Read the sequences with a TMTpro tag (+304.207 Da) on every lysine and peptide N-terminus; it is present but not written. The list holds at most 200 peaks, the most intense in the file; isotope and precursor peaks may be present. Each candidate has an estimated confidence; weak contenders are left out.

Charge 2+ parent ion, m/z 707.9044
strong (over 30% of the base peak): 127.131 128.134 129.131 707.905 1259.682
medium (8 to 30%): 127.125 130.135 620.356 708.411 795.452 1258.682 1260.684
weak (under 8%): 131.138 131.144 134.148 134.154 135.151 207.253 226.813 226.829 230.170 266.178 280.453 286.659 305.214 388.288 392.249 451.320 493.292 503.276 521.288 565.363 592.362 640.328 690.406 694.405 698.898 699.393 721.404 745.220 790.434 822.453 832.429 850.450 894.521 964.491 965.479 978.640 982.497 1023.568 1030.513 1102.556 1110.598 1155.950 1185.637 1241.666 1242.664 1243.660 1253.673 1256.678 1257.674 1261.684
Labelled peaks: y1 451.320; y2 565.363; y3 694.405; y4 795.452; y5 894.521; y6 1023.568; b1 392.249; b2 521.288; b3 620.356; b4 721.404; b5 850.450; b6 964.491; b2-H2O 503.276; b5-H2O 832.429; a2 493.292; a3 592.362; a5 822.453; precursor-H2O++ 698.898; precursor++ 707.905; cleaved tag 305.214; tag reporter 127.125; tag reporter 127.131; tag reporter 128.134; tag reporter 129.131; tag reporter 130.135; tag reporter 131.138; tag reporter 131.144; tag reporter 134.148; tag reporter 134.154; tag reporter 135.151; precursor-H2O++ isotope 699.393; precursor++ isotope 708.411
Putative IDs:
#1 SQ(+0.98)VTENK, near certain
Modified residues: deamidation on Q2
Formula: C48[13C]14H105N11[15N]4O21
Precursor mass error: -1.3 ppm
Matched intensity: 70%
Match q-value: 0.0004
Measured neutral mass: 1413.794 Da
Order taken from the database: none

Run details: The protease used was trypsin. Instrument of acquisition: Orbitrap Fusion Lumos.